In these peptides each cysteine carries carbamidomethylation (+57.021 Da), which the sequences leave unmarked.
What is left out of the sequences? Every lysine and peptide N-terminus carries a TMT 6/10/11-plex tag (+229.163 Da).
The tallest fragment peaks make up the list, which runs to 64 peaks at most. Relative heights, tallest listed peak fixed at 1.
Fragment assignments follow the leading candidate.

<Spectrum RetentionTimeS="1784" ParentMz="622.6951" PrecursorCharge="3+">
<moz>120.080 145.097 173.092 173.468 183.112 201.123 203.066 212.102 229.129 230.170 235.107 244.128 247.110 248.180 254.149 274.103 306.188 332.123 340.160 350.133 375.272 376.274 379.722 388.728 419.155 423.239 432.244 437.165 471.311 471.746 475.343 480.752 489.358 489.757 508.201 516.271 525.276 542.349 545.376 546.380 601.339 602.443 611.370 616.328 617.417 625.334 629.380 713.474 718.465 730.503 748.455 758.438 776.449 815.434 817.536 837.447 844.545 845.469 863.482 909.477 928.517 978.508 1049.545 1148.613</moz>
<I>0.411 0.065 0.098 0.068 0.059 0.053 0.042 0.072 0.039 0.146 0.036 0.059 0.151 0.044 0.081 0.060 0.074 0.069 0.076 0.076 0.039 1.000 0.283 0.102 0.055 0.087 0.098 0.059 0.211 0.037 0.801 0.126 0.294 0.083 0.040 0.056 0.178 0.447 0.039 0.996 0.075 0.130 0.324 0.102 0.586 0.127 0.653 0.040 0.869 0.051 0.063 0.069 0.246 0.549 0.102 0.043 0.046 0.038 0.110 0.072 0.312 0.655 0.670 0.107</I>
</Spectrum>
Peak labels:
ion	m/z
y1 +K	376.27
y2 +V	475.34
y3 +A	546.38
y4 +A	617.42
y5 +T	718.47
y6 +V	817.54
b3 +AGI	471.31
b4 +A	542.35
b5 +S	629.38
b6 +F	776.45
b7 +S	863.48
b8 +D	978.51
b9 +A	1049.55
b10 +V	1148.61
b5-H2O	611.37
b6-H2O	758.44
b7-H2O	845.47
a6	748.46
internal TA-CO	145.10
internal TA	173.09
internal VT-H2O	183.11
internal VT	201.12
internal SD	203.07
internal SF	235.11
internal TAA	244.13
internal SDA	274.10
internal FSD-H2O	332.12
internal FSD	350.13
internal SFSD	437.17
imm F	120.08
intact tag	230.17
Call: AGIASFSDAVTAAVK
ID confidence: 0.99
Molecular formula: C78[13C]8H142N18[15N]2O25; Monoisotopic mass: 1865.0664 Da; Error: -1.6 ppm; Organism: Chaetomium thermophilum; Precursor neutral mass: 1865.063 Da; Stretches of unproven order: A1-I3

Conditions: Sample organism: Thermochaetoides thermophila. Recorded for this sample: strain: CGMCC 3.17990; material: mycelium; medium: CCM medium; time: 3 days growth; temperature: 30, 50 and 55 °C mixed in one TMT set; fraction: 17. Peptides were produced with trypsin as the protease. These are HCD spectra acquired on Q Exactive Plus.